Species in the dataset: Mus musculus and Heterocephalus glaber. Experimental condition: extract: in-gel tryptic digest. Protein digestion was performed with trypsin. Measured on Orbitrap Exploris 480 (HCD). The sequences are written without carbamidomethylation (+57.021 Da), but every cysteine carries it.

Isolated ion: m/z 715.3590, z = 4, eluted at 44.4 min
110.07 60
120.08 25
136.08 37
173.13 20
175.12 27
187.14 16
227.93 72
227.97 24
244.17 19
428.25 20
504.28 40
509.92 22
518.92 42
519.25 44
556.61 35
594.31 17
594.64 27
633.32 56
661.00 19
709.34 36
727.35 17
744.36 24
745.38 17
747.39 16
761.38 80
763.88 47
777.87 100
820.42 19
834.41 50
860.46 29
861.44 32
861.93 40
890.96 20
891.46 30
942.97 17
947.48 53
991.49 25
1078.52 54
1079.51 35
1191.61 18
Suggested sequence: LTFKYERDSNYHLLMSVQESLER [good]
Modified residues: none
Calculated mass: 2857.4069 Da
Share of listed intensity explained: 68%
Backbone bonds with an ion: 10 of 22
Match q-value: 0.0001
Observed mass: 2857.407 Da
Order taken from the database: L1-Y11, S20-E22
Peak assignments: b12++ (777.87), y6 (761.38), imm H (110.07), y5 (633.32), y9 (1078.52), y8 (947.48), b13++ (834.41), b12+++ isotope (519.25), b12+++ (518.92), y4 (504.28), imm Y (136.08), b11++ (709.34), b13+++ (556.61), b14++ isotope (891.46), y7 (860.46), y1 (175.12), b14+++ isotope (594.64), imm F (120.08), b16-NH3++ (991.49), y6-NH3 (744.36), b14++ (890.96), y10 (1191.61), b14+++ (594.31), a2 (187.14)